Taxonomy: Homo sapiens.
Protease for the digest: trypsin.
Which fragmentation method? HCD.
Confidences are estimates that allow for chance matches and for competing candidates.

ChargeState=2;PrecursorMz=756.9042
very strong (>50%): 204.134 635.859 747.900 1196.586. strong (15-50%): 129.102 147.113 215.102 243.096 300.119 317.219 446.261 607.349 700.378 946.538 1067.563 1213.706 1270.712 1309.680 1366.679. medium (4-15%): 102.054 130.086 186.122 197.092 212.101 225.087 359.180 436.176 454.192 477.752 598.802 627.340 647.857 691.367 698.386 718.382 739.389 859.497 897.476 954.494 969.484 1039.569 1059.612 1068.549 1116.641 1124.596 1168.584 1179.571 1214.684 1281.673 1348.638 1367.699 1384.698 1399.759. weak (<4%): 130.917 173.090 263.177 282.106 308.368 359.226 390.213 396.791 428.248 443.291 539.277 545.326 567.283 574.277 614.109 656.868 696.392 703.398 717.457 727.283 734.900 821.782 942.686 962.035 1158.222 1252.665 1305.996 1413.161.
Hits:
* (ac)-AEGPGLSRTGVELGK (high, 99%)
PTMs: acetylation on the N-terminus
Calculated mass: 1511.7944 Da
Cleavages seen: 13 of 14
Protein match: Filamin-A (FLNA, P21333)
Protein positions: 877-891
Organism: Homo sapiens
Measured neutral mass: 1511.794 Da
Stretches of unproven order: T9-G10
Peak identities:
- Imm-E, 102.054
- y1-18, 129.102
- y1-17, 130.086
- y1, 147.113
- y2-18, 186.122
- y2, 204.134
- GPG internal, 212.101
- a2, 215.102
- b2-18, 225.087
- b2, 243.096
- b3-18, 282.106
- b3, 300.119
- y3, 317.219
- y4-18, 428.248
- b5-18, 436.176
- y4, 446.261
- b5, 454.192
- y5, 545.326
- b6, 567.283
- b12^2+, 598.802
- y12^2+, 607.349
- y13-17^2+, 627.340
- y13^2+, 635.859
- y14-18^2+, 691.367
- y14^2+, 700.378
- y7, 703.398
- parent-18^2+, 747.900
- y8, 859.497
- y9, 946.538
- y10, 1059.612
- b11, 1067.563
- y11, 1116.641
- b12-17, 1179.571
- b12, 1196.586
- y12, 1213.706
- y13, 1270.712
- a13, 1281.673
- b13, 1309.680
- b14, 1366.679
- y14, 1399.759